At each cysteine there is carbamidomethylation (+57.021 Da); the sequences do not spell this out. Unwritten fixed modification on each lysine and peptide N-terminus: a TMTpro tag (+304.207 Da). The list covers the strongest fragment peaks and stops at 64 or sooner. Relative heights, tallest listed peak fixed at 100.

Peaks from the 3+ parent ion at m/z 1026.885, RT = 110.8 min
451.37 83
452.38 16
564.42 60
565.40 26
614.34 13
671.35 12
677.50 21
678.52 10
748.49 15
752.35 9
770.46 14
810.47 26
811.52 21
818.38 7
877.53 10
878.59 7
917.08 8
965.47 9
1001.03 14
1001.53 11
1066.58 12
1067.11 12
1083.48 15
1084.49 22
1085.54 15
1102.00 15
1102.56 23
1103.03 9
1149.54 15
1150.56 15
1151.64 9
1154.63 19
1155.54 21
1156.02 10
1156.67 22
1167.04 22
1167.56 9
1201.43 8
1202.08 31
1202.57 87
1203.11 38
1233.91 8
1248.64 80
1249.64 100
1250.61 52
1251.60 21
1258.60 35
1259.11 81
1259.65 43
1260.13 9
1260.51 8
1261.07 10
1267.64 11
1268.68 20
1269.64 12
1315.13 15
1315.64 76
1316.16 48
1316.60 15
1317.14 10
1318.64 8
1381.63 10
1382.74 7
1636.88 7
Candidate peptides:
#1 NAIDDGCVVPGAGAVEVAMAEALIK: 90%
Chemical formula: C121[13C]14H226N30[15N]4O42S2
Intensity explained: 38%
Protein match: T-complex protein 1 subunit zeta (CCT6A, P40227)
Position in protein: 400-424
Protein's organism: Homo sapiens
Residues the ladder does not order: N1-V8, P10-E16, V17-A20
Peak assignments: y1 at 451.37, y2 at 564.42, y3 at 677.50, y4 at 748.49, y5 at 877.53, y9 at 1249.64, b8 at 1149.54, b9 at 1248.64, b22++ at 1202.08, b23++ at 1258.60, b24++ at 1315.13, y17++ or b17++ at 965.47, y1 isotope at 452.38, y2 isotope at 565.40, y3 isotope at 678.52, y9 isotope at 1250.61

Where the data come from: organism=Homo sapiens. The study examines changes in RNA-binding proteins in malignant pleural mesothelioma using orthogonal organic phase separation (OOPS). Interfaces (RNA-bound proteins) and inputs (total proteome) of three patient-derived mesothelioma cell lines and healthy primary control cells grown under standard conditions were TMT-multiplexed and analysed, with each deposited result covering all cell lines. Proteolysis was carried out with trypsin. The mass spectrometer used was Orbitrap Fusion Lumos, with CID as the fragmentation method. Fragments were measured at unit resolution, so match them within 0.5 m/z.